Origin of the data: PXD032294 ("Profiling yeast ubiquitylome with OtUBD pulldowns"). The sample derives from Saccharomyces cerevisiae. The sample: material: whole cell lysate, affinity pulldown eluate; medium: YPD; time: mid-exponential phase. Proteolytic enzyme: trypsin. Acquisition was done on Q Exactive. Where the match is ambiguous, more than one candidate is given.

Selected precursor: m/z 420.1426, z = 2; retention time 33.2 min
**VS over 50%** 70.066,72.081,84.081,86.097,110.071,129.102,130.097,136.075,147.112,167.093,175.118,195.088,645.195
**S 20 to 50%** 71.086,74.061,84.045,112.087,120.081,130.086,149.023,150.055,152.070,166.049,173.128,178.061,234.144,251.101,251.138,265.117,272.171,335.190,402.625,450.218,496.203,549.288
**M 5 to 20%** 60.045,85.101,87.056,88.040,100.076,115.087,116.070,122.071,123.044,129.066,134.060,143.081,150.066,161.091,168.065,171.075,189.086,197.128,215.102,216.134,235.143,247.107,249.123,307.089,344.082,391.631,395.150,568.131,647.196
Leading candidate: GHC[Methylthio]TAC[Methylthio]R 0.99
Modifications: methylthio (MMTS) blocking on C3 and methylthio (MMTS) blocking on C6; Chemical formula: C29H50N12O9S4; Precursor mass error: -0.0 ppm; Explained intensity: 24%; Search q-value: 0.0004; From protein: Acetyl-CoA carboxylase (ACC1, Q00955); Position in protein: 452-458; Organism: Saccharomyces cerevisiae; Measured neutral mass: 838.271 Da; Residues whose order the peaks leave open: A5-C6
Explained peaks:
195.088: b(2)
645.195: y(5)
167.093: a(2)
175.118: y(1)
110.071: immonium H
74.061: immonium T
496.203: y(4)
112.087: immonium R-NH3
307.089: y(2)-NH3
391.631: y(6)^2
344.082: b(3)
395.150: y(3)